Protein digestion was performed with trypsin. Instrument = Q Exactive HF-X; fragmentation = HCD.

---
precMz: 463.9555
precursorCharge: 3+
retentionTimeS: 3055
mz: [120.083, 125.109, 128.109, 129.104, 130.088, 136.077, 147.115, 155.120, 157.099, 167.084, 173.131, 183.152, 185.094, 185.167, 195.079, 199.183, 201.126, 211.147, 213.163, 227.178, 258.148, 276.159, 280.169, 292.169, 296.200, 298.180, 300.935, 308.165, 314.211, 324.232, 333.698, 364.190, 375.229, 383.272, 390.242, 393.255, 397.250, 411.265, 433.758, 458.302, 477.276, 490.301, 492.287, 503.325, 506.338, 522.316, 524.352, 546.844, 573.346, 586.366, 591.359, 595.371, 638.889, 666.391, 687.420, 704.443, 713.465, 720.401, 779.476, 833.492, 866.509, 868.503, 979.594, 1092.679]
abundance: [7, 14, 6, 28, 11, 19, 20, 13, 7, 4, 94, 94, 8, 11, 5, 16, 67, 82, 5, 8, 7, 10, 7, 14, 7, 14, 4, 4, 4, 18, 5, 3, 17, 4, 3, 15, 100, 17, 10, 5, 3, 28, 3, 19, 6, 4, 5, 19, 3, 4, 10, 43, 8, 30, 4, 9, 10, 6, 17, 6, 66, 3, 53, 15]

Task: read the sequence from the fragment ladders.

Precursor m/z = 463.9555, charge = 3+, neutral mass = 1388.845 Da.

y series, read from the C-terminus, starting from water plus a proton (19.018):
y1 147.115: +128.097 = K
y2 276.159: +129.044 = E
y3 375.229: +99.070 = V
y4 503.325: +128.096 = K
y5 666.391: +163.066 = Y
y6 779.476: +113.085 = L/I
y7 866.509: +87.033 = S
y8 979.594: +113.085 = L/I
y9 1092.679: +113.085 = L/I
Step from the last y ion to MH+: 297.17 = unidentified residues

The b series is read from the N-terminus and starts from a proton (1.007):
b2 201.126: +200.119 = perhaps L/I + S, or T + V (order unknown)
b3 298.180: +97.054 = P
b4 411.265: +113.085 = L/I
b5 524.352: +113.087 = L/I

That gives <gap 200.119>PLLSLYKVEK; these steps do not settle the rest. Read L as L or I.

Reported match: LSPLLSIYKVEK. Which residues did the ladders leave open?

200.119 = LS (calculated 200.116)
Whole peptide: calculated 1388.828 Da, measured 1388.845.

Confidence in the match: confident, 99%
Ions assigned:
mz,ion
129.104,y1-H2O
130.088,y1-NH3
136.077,immonium Y
147.115,y1
157.099,SP-CO internal
167.084,SP-H2O internal
173.131,a2
183.152,PL-CO internal
185.094,SP internal
199.183,LL-CO internal
201.126,b2
211.147,PL internal
227.178,LL internal
258.148,y2-H2O
276.159,y2
280.169,b3-H2O
292.169,YK internal
296.200,LLS-H2O internal
298.180,b3
314.211,LLS internal
324.232,PLL internal
333.698,y5 2+
364.190,SIY internal
375.229,y3
383.272,a4
390.242,y6 2+
393.255,b4-H2O
397.250,y10 3+
411.265,b4
433.758,y7 2+
477.276,LSIY internal
490.301,y8 2+
492.287,SIYK internal
503.325,y4
506.338,b5-H2O
524.352,b5
546.844,y9 2+
586.366,y10-H2O 2+
595.371,y10 2+
638.889,y11 2+
666.391,y5
687.420,PLLSIY internal
779.476,y6
866.509,y7
979.594,y8
1092.679,y9